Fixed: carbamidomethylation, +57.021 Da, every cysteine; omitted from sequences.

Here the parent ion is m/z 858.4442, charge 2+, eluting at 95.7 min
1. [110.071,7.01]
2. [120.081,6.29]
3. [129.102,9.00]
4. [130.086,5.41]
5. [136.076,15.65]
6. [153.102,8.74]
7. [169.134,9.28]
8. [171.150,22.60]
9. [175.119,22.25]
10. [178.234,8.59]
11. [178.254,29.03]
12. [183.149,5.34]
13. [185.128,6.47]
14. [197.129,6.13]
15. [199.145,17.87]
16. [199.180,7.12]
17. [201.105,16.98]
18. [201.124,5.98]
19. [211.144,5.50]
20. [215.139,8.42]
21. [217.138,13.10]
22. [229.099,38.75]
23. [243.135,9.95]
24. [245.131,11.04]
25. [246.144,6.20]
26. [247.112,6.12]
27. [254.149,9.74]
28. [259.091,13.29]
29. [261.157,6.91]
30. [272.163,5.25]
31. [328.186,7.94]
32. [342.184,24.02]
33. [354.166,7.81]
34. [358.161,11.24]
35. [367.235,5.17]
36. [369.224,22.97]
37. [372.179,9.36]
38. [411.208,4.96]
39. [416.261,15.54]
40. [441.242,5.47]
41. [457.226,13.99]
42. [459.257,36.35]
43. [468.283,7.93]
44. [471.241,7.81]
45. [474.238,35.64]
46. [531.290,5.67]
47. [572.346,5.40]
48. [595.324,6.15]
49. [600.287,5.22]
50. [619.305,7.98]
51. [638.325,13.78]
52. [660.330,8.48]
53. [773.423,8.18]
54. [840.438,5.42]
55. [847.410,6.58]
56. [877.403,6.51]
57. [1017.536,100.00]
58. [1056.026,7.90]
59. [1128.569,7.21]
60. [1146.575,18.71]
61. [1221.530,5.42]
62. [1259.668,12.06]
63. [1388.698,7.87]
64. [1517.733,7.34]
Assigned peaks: y(8) at 1017.536; a(2) at 171.150; y(1) at 175.119; y(9) at 1146.575; b(2) at 199.145; y(3) at 416.261; b(4) at 457.226; y(10) at 1259.668; int VEE at 358.161; int EEL at 372.179; y(5) at 660.330; y(6) at 773.423; b(3) at 328.186; y(11) at 1388.698; int EEL-18 at 354.166; int VEEL at 471.241; y(12) at 1517.733; y(9)-18 at 1128.569; imm F at 120.081; y(4) at 531.290
Match: VVEELEPFLEDQIR
Certainty: 99%
PTMs: none
Elemental formula: C77H122N18O26
Precursor error: -2.3 ppm
Matched intensity: 39%
Backbone bonds with an ion: 10 of 13
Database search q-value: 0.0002
Observed mass: 1714.874 Da
Specificity: one end was not made by the enzyme

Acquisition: Organism: Moorella thermoacetica ATCC 39073. Proteolysis: trypsin. Instrument = Orbitrap Fusion Lumos; fragmentation = HCD.